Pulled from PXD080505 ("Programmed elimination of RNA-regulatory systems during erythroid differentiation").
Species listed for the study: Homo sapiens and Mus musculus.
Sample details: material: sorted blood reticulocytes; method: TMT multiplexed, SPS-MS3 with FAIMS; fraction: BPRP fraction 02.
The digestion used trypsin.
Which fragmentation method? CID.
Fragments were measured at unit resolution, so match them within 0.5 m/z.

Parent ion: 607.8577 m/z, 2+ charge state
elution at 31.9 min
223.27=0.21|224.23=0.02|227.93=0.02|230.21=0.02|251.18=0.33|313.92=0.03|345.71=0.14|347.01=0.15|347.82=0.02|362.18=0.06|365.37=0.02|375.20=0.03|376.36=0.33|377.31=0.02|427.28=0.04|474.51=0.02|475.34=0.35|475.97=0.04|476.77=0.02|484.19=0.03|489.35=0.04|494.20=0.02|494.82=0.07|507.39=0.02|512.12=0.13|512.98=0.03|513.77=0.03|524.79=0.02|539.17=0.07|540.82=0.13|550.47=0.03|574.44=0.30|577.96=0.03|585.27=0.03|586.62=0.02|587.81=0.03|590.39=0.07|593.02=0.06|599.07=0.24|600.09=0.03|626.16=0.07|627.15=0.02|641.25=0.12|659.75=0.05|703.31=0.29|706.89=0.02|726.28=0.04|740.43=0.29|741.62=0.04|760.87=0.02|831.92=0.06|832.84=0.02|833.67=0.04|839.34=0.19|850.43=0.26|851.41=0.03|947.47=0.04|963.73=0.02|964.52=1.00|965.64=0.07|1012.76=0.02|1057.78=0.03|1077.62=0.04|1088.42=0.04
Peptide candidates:
- HINFEVVK(+229.16)	0.99
PTMs: a TMT 6/10/11-plex tag on K8; Chemical formula: C54[13C]4H92N13[15N]O14; Calculated monoisotopic mass: 1213.7022 Da; Mass error: -1.1 ppm; Matched intensity: 73%; Protein: Protein pelota homolog (Pelo, Q80X73); Protein positions: 196-203; Protein's organism: Mus musculus; Stretches of unproven order: none
Assignments: a2 223.27 | b2 251.18 | b3-H2O 347.01 | y1 376.36 | y1 isotope 377.31 | y2 475.34 | b4-H2O 494.20 | b4 512.12 | b4 isotope 512.98 | y3 574.44 | parent-H2O++ 599.07 | b5 641.25 | y4 703.31 | b6 740.43 | b6 isotope 741.62 | b7 839.34 | y5 850.43 | y5 isotope 851.41 | y6-NH3 947.47 | y6 964.52 | y6 isotope 965.64 | y7 1077.62